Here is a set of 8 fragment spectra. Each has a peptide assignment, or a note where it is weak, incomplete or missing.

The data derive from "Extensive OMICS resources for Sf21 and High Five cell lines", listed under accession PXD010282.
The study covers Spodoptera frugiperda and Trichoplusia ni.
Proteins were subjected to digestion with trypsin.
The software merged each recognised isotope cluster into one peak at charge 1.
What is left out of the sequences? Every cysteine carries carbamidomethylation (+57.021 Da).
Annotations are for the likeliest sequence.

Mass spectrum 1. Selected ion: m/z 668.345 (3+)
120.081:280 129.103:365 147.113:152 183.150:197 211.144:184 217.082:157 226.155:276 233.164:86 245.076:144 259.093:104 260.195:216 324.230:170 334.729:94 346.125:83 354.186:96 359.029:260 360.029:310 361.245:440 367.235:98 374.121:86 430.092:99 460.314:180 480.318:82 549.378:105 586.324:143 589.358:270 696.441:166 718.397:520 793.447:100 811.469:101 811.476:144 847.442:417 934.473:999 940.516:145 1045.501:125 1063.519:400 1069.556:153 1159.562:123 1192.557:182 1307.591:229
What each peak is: 147.113: y1, 260.195: y2, 361.245: y3, 460.314: y4, 589.358: y5, 718.397: y6, 847.442: y7, 934.473: y8, 1063.519: y9, 1192.557: y10, 1307.591: y11, 226.155: b2, 549.378: b5, 696.441: b6, 811.469: b7, 940.516: b8, 1069.556: b9, 129.103: y1-H2O, 1045.501: y9-H2O, 183.150: PI-CO internal, 211.144: PI internal, 217.082: ES internal, 245.076: DE internal, 259.093: EE internal, 324.230: PIL internal, 346.125: EES internal, 374.121: DEE internal, 586.324: PILFD internal, 120.081: immonium F
Suggested sequence: PKPILFDEESEEEVTLK
P(correct): 99%
Protein match: Protein KRI1 homolog (LOC113501963, A0A7E5WEH8); Residues: 2-18

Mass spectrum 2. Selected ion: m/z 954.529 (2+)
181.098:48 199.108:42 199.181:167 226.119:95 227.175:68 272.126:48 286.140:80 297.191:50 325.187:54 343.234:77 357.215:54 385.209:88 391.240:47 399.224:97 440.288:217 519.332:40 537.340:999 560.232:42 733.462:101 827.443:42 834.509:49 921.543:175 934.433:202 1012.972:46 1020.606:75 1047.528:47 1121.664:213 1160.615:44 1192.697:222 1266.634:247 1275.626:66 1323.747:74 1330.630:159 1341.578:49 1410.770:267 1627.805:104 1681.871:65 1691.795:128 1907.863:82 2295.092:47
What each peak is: 343.234: y3, 440.288: y4, 537.340: y5, 733.462: y7, 834.509: y8, 921.543: y9, 1020.606: y10, 1121.664: y11, 1192.697: y12, 1323.747: y13, 1410.770: y14, 1681.871: y17, 227.175: b2, 399.224: b4, 199.181: a2, 181.098: TP-H2O internal, 199.108: TP internal, 272.126: GDV internal, 286.140: IGD internal, 385.209: IGDV internal
Suggested sequence: IIGDVSMATVSTPVPPPVK
P(correct): 99%

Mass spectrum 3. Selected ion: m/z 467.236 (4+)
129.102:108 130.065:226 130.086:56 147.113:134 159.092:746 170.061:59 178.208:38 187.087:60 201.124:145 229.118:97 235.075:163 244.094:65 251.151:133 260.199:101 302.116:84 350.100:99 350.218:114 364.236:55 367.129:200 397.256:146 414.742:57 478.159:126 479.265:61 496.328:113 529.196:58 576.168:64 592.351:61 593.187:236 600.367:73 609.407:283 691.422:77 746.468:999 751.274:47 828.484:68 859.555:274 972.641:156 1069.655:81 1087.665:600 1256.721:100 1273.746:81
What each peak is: 147.113: y1, 260.199: y2, 397.256: y3, 496.328: y4, 609.407: y5, 746.468: y6, 859.555: y7, 972.641: y8, 1087.665: y9, 1273.746: y10, 235.075: b2, 350.100: b3, 478.159: b4, 593.187: b5, 129.102: y1-H2O, 130.086: y1-NH3, 1069.655: y9-H2O, 1256.721: y10-NH3, 576.168: b5-NH3, 201.124: DL-CO internal, 229.118: DL internal, 244.094: DQ internal, 251.151: IH internal, 302.116: DW internal, 350.218: HLV internal, 364.236: LIH internal, 479.265: DLIH internal, 159.092: immonium W
Suggested sequence: M(+15.99)SDQDWDLIHLVHLK
P(correct): 99%

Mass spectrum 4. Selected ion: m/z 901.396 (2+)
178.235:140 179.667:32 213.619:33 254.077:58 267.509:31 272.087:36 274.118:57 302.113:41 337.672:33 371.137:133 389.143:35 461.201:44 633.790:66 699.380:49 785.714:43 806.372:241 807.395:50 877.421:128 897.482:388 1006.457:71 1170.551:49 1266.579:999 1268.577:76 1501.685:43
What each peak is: 806.372: y8, 877.421: y9, 1006.457: y10, 1266.579: y12, 633.790: y12++, 302.113: b2, 389.143: b3, 371.137: b3-H2O, 274.118: a2, 461.201: PYEA internal
Suggested sequence: DWSFPYEAPYGAEGGR
P(correct): 90%

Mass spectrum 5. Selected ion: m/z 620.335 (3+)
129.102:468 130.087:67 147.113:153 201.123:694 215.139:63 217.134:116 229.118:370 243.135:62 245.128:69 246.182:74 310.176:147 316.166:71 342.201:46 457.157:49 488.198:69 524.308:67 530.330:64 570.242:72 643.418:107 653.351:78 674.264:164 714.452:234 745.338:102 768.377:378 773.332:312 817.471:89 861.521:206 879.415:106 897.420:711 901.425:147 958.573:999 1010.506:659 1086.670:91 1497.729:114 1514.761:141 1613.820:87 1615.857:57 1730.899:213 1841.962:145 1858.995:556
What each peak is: 147.113: y1, 246.182: y2, 530.330: y5, 643.418: y6, 714.452: y7, 861.521: y8, 958.573: y9, 1086.670: y10, 1730.899: y16, 488.198: b4, 674.264: b6, 773.332: b7, 901.425: b8, 1514.761: b14, 1613.820: b15, 129.102: y1-H2O, 130.087: y1-NH3, 1497.729: b14-NH3, 745.338: a7, 1858.995: parent, 316.166: PFA internal
Suggested sequence: KDEDGEVKPFALANVVK
P(correct): 99%

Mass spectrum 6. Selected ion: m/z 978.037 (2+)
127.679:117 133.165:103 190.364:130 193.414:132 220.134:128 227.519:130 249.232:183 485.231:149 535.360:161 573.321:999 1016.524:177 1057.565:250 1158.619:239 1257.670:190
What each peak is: 573.321: y5, 1158.619: y10, 1257.670: y11
Suggested sequence: VSGPLMLVAWQTVPLDTK
P(correct): 60%

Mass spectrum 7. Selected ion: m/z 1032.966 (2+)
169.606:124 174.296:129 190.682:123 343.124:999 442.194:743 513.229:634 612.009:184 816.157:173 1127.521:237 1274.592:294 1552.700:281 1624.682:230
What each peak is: 1127.521: y10, 1274.592: y11, 1552.700: y13, 343.124: b3, 442.194: b4, 513.229: b5
Suggested sequence: (+42.01)-ANDVAMFFTGEESYKGEK
P(correct): 90%
Protein match: Methyltransferase-like 26 isoform X1 (LOC113496628, A0A7E5VU93); Residues: 2-19

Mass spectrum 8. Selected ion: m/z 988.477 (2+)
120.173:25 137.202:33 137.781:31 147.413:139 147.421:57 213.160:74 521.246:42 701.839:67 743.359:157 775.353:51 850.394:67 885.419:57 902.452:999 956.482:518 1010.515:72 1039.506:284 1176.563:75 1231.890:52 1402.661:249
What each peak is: 521.246: y5, 902.452: y9, 1039.506: y10, 1176.563: y11, 1402.661: y13, 701.839: y13++, 775.353: y14++, 213.160: b2, 885.419: y9-NH3, 956.482: parent-CH4SO++
Suggested sequence: LVVDM(+15.99)PEHHPGNLGGTMR
P(correct): 90%
Protein match: CTP synthase (LOC113507725, A0A7E5X1B5); Residues: 436-453